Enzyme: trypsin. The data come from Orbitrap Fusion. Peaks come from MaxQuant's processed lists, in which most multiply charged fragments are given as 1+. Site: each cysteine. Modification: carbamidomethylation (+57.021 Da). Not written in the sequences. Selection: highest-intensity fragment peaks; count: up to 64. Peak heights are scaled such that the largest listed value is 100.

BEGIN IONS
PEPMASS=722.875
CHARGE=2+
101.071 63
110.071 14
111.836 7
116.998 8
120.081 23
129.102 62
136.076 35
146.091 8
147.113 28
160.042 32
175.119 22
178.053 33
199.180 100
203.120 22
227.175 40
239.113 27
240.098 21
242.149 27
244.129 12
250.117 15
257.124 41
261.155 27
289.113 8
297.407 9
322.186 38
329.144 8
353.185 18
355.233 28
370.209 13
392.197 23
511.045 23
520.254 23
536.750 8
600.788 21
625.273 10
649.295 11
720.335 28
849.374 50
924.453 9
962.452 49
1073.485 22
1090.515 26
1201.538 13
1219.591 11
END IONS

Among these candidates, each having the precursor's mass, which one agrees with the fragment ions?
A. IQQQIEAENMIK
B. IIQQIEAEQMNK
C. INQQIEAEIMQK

The peptide is IIQQIEAEQMNK (B). Matched b and y ions: 4 for A, 11 for B and 1 for C.

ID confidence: firm
Annotation: 101.07 immonium Q, 129.10 y1-H2O, 147.11 y1, 199.18 a2, 227.18 b2, 242.15 internal IQ, 244.13 y2-NH3, 257.12 internal QQ, 261.16 y2, 329.14 internal AEQ, 355.23 b3, 370.21 internal IQQ, 392.20 y3, 520.25 y4, 600.79 y10-H2O++, 649.30 y5, 720.34 y6, 849.37 y7, 962.45 y8, 1073.49 y9-NH3, 1090.52 y9, 1201.54 y10-NH3